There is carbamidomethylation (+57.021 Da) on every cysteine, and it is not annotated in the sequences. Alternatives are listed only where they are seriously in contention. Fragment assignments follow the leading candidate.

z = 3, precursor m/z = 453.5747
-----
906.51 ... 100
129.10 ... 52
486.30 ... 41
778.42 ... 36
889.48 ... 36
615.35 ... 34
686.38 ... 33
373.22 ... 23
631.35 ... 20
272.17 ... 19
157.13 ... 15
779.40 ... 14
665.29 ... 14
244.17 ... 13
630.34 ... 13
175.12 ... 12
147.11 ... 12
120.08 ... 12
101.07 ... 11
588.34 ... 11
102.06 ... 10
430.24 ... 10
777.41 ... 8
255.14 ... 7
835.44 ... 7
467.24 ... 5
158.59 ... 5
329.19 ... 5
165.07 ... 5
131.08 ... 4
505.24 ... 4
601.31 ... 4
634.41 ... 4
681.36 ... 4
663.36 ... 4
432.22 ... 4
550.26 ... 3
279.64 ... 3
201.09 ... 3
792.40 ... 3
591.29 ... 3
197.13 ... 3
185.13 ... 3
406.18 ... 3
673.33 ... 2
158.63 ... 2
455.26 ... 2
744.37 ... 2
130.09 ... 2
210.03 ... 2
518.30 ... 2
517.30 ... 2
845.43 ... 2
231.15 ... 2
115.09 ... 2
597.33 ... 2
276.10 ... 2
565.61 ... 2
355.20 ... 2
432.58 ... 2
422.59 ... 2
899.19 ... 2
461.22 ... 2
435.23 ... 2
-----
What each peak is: 175.12: y1, 272.17: y2, 373.22: y3, 486.30: y4, 615.35: y5, 686.38: y6, 276.10: b2, 505.24: b4, 673.33: b6, 744.37: b7, 255.14: y2-NH3, 455.26: QKTP internal, 101.07: imm. Q, 102.06: imm. E
Call: M[Oxidation]QKTPAAEITPR
ID confidence: confident
Modifications: oxidation on M1; Calculated monoisotopic mass: 1357.7024 Da; Error: -0.1 ppm; Backbone bonds with an ion: 8 of 11; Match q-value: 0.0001; Source protein: Spermidine/putrescine import ATP-binding protein PotA (potA, P69876); Position in protein: 116-127; Stretches of unproven order: M1-Q2, K3-T4, P5-A6

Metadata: Sample from Escherichia coli. Experimental condition: strain: chi1488 (minicell-producing); material: minicells (cell poles); extract: anti-GFP pull-down of MS2-GFP-bound RNA, on-bead tryptic digest. The protease here was trypsin. Data acquired on Q Exactive Plus. Peaks come from MaxQuant's processed lists, in which most multiply charged fragments are given as 1+.